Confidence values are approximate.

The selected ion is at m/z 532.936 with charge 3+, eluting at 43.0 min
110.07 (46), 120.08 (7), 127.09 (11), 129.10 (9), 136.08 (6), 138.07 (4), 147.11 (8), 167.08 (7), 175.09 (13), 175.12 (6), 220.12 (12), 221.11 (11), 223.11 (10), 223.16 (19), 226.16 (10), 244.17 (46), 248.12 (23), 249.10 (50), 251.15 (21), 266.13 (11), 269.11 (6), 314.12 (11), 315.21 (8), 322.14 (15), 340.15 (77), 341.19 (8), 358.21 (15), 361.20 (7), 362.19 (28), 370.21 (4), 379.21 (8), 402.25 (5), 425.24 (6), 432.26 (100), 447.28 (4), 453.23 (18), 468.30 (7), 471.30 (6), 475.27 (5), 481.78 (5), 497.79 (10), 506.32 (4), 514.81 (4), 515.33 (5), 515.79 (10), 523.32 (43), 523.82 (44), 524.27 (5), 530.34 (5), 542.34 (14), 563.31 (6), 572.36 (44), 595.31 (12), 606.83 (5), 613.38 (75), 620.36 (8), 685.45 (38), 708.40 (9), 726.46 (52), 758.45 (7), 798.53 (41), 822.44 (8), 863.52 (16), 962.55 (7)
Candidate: [Glu->pyro-Glu]-EMAASYGFDISKPAK, 0.35; or something else, 0.65
Observed mass: 1595.786 Da
Peak identities:
- b3, 314.12
- y1-H2O, 129.10
- y3, 315.21
- y1, 147.11
- y7, 758.45
- Imm-F, 120.08
- y9, 962.55
- Imm-Y, 136.08
- y10++, 563.31
- y9++, 481.78
- y5, 530.34
- y11++, 606.83

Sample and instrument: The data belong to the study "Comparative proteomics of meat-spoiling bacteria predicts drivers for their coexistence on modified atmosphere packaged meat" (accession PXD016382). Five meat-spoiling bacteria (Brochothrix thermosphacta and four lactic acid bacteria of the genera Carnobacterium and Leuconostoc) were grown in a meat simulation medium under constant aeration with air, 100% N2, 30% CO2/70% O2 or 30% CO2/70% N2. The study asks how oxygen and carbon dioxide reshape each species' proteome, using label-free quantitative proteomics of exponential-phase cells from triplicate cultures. Experimental condition: material: bacterial cells; medium: meat simulation medium; time: exponential growth phase. Proteins were subjected to digestion with trypsin. Fragment spectra were generated by HCD and measured on Q Exactive HF-X.